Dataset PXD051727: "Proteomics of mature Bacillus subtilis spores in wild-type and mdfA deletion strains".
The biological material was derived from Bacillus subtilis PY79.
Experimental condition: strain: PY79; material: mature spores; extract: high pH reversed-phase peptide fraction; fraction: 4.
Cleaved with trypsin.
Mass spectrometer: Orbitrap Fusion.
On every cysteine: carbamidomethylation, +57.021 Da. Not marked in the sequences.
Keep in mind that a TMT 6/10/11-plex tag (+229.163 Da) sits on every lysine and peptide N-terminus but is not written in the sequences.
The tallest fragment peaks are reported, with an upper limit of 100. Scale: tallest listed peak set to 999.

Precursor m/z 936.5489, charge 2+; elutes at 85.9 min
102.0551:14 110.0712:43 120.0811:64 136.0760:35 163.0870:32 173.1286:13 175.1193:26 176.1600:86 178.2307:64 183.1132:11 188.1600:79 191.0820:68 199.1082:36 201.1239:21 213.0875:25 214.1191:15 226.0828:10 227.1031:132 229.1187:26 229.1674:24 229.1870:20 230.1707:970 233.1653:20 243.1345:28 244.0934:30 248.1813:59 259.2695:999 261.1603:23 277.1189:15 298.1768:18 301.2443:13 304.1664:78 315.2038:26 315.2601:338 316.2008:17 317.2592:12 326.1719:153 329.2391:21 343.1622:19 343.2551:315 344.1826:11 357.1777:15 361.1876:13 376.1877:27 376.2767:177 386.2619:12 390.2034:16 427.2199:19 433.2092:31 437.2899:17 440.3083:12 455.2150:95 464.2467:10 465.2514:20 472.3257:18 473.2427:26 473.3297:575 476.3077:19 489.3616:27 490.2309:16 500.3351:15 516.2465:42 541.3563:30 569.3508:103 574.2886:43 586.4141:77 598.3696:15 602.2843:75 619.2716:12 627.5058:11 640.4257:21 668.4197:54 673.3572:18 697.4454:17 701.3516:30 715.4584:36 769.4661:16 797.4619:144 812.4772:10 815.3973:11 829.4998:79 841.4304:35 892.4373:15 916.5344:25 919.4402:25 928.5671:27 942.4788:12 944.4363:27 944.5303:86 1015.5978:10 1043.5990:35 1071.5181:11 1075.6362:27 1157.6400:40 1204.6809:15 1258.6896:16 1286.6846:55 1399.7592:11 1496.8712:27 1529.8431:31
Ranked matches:
1) IPEVEFVNELPK, very high
Elemental formula: C82[13C]8H144N16[15N]2O24; Precursor error: +1.2 ppm; Share of listed intensity explained: 59%; Protein match: Putative acyl--CoA ligase YdaB (ydaB, P96575); Position in protein: 474-485; Species: Bacillus subtilis; Observed mass: 1871.083 Da; Stretches of unproven order: none
Assigned peaks:
  376.2767 y1
  473.3297 y2
  586.4141 y3
  715.4584 y4
  829.4998 y5
  928.5671 y6
  1075.6362 y7
  1204.6809 y8
  1529.8431 y11
  343.2551 b1
  440.3083 b2
  569.3508 b3
  668.4197 b4
  797.4619 b5
  944.5303 b6
  1043.5990 b7
  1157.6400 b8
  1286.6846 b9
  1399.7592 b10
  697.4454 y4-H2O
  812.4772 y5-NH3
  315.2601 a1
  541.3563 a3
  640.4257 a4
  769.4661 a5
  916.5344 a6
  1015.5978 a7
  1258.6896 a9
  326.1719 int PEV
  343.1622 int VNE
  357.1777 int NEL
  361.1876 int FVN
  376.1877 int VEF
  455.2150 int PEVE
  490.2309 int EFVN
  602.2843 int PEVEF
  701.3516 int PEVEFV
  102.0551 Imm-E
  120.0811 Imm-F
  230.1707 whole tag